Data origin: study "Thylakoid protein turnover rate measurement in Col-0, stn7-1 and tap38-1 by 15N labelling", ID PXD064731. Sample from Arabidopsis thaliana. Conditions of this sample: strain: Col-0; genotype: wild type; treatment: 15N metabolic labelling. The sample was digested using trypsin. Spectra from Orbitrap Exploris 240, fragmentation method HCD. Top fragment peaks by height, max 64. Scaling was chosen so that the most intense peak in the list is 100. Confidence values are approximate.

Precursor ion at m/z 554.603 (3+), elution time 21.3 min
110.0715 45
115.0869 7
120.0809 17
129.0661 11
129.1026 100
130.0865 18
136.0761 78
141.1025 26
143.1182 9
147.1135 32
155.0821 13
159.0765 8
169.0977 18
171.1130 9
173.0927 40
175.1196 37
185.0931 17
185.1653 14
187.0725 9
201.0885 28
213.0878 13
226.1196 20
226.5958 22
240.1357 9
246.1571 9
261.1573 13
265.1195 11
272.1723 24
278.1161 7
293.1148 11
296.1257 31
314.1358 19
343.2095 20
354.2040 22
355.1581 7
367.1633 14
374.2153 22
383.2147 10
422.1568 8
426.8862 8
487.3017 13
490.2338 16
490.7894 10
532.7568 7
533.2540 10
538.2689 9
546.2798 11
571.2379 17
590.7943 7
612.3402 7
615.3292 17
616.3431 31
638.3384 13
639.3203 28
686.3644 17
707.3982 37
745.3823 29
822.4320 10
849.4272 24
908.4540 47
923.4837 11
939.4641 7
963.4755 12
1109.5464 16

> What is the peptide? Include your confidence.
DPTAPAGETDPNLHAR
Posterior probability: 99%

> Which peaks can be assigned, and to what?
110.07: immonium H
175.12: y1
185.09: a2
213.09: b2
226.12: int. PAG
240.14: int. APA
246.16: y2
296.13: b3-H2O
314.14: b3
354.20: y6^2+
367.16: b4-H2O
383.21: y3
571.24: int. PAGETD
590.79: y11^2+
639.32: y12^2+
707.40: y6
822.43: y7
923.48: y8
1109.55: y10

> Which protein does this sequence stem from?
Rhomboid-like protein 15 (RBL15, Q8LB17), residues 305 to 320; number of other genes with the same peptide: 1.

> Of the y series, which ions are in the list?
y1, y2, y3, y6, y7, y8, y10, y11 and y12.

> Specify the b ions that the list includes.
b2 and b3.